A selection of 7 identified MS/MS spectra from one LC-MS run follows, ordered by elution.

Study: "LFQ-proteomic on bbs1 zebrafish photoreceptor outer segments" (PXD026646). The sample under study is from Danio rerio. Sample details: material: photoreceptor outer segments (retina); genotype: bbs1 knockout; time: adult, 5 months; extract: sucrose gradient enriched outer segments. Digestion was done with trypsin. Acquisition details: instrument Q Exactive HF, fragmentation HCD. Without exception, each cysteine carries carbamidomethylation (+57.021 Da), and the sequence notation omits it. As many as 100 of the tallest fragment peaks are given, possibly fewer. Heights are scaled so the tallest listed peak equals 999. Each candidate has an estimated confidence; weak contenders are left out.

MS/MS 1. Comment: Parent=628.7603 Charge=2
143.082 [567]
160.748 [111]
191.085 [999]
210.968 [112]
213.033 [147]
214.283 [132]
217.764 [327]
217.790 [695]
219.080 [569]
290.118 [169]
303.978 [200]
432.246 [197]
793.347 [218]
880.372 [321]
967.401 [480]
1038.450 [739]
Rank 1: SMASSMDDGEVK 0.90
Modifications: none
Elemental formula: C48H81N13O22S2
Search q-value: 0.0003
Measured neutral mass: 1255.506 Da
Labelled peaks:
ion	m/z
y(4)	432.246
y(7)	793.347
y(8)	880.372
y(9)	967.401
y(10)	1038.450
b(2)	219.080
b(3)	290.118
a(2)	191.085

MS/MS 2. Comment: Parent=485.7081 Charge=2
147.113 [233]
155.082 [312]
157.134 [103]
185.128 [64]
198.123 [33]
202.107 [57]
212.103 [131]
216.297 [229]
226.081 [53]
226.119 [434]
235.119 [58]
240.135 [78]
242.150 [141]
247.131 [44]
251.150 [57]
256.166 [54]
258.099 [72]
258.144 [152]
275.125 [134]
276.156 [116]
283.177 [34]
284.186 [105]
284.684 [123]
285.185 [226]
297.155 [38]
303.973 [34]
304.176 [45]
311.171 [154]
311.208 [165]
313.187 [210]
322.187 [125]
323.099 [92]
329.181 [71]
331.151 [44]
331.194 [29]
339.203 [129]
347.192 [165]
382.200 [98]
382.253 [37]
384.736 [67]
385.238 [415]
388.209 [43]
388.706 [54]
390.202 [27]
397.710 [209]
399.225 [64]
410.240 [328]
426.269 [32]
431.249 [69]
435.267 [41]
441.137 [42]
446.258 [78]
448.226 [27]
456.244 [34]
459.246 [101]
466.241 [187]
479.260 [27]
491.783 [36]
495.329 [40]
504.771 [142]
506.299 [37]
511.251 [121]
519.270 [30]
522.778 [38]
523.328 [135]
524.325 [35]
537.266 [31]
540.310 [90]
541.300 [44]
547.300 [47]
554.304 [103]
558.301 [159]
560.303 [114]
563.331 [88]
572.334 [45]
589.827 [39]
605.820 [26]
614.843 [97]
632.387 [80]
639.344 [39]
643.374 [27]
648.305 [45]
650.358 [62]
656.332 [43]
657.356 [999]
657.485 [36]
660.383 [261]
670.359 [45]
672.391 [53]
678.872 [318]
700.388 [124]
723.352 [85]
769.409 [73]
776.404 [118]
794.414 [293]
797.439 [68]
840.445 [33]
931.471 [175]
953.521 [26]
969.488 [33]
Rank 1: SCWFNEK 0.90
Modifications: only the fixed ones
Elemental formula: C43H59N11O13S
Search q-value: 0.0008
Measured neutral mass: 969.402 Da
Labelled peaks:
ion	m/z
y(1)	147.113
y(2)	276.156
y(3)	390.202
y(4)	537.266
y(5)	723.352
y(2)-H2O	258.144

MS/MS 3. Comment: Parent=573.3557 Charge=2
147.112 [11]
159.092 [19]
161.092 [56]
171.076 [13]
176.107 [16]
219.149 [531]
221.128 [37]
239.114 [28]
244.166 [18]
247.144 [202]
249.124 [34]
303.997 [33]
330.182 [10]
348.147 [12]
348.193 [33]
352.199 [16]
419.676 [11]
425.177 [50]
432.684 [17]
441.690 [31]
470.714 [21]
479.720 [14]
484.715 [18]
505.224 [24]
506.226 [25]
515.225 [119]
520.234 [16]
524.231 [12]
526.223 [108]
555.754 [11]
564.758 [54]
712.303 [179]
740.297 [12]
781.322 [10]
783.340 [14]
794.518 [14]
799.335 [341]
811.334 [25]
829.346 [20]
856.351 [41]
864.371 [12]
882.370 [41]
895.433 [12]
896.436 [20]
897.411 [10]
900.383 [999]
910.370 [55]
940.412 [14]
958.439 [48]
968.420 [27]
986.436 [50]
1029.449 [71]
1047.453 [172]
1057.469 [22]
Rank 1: THLPVQLIPK 0.90
Modifications: none
Elemental formula: C54H92N14O13
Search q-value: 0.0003
Measured neutral mass: 1144.697 Da
Labelled peaks:
ion	m/z
y(1)	147.112
y(2)	244.166
y(7)	794.518
b(2)	239.114
b(3)	352.199
b(6)-NH3^2	330.182

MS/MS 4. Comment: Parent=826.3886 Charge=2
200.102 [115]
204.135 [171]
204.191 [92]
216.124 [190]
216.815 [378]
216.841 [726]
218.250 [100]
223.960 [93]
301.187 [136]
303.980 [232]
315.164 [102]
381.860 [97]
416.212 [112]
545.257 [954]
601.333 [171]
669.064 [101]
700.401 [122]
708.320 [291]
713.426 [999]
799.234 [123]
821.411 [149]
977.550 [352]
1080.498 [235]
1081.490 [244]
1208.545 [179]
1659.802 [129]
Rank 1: GDGTLQMQLYPDEGK 0.90
Modifications: none
Elemental formula: C70H110N18O26S
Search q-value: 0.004
Measured neutral mass: 1650.763 Da
Labelled peaks:
ion	m/z
y(2)	204.135
y(5)	545.257
y(6)	708.320
y(7)	821.411
y(9)	1080.498
y(10)	1208.545
y(3)-H2O	315.164

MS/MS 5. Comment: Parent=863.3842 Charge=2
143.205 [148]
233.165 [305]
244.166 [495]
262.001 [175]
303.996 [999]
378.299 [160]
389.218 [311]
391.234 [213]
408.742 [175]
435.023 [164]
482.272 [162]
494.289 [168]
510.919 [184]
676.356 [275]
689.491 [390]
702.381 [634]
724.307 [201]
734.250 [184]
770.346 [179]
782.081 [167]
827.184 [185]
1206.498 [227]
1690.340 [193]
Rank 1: FLQMCNDDPDVFPK 0.90
Modifications: only the fixed ones
Elemental formula: C76H112N18O24S2
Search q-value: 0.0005
Measured neutral mass: 1724.754 Da
Labelled peaks:
ion	m/z
y(2)	244.166
y(3)	391.234
y(6)	702.381
y(10)	1206.498
b(3)	389.218
y(12)-H2O^2	724.307
a(2)	233.165

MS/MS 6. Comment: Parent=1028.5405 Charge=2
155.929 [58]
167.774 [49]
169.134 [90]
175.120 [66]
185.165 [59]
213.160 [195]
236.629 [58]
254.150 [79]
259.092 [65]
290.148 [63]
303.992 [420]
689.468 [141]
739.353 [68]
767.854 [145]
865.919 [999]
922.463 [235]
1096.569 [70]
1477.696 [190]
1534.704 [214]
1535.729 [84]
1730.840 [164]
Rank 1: LVLPVGPEGGSQVLEQYDR 0.90
Modifications: none
Elemental formula: C91H146N24O30
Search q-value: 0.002
Measured neutral mass: 2055.066 Da
Labelled peaks:
ion	m/z
y(1)	175.120
y(2)	290.148
y(7)	922.463
y(13)	1477.696
y(13)^2	739.353
y(14)	1534.704
y(14)^2	767.854
y(16)	1730.840
y(16)^2	865.919
b(2)	213.160
a(2)	185.165
internal-PVG	254.150

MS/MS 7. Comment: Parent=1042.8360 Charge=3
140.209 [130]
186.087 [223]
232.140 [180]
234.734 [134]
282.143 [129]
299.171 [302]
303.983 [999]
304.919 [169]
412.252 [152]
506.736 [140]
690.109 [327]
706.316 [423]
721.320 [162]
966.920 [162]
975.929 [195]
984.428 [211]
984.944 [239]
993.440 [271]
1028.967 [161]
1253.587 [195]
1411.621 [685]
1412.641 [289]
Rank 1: GQIIIIEASSFPTTAGEPTGYNSASWTDGR 0.90
Modifications: none
Elemental formula: C137H208N36O48
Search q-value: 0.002
Measured neutral mass: 3125.486 Da
Labelled peaks:
ion	m/z
y(2)	232.140
y(6)	721.320
y(9)	993.440
y(13)	1411.621
y(13)^2	706.316
y(19)^2	984.428
b(2)	186.087
b(3)	299.171
b(4)	412.252
y(19)-NH3^2	975.929
b(3)-NH3	282.143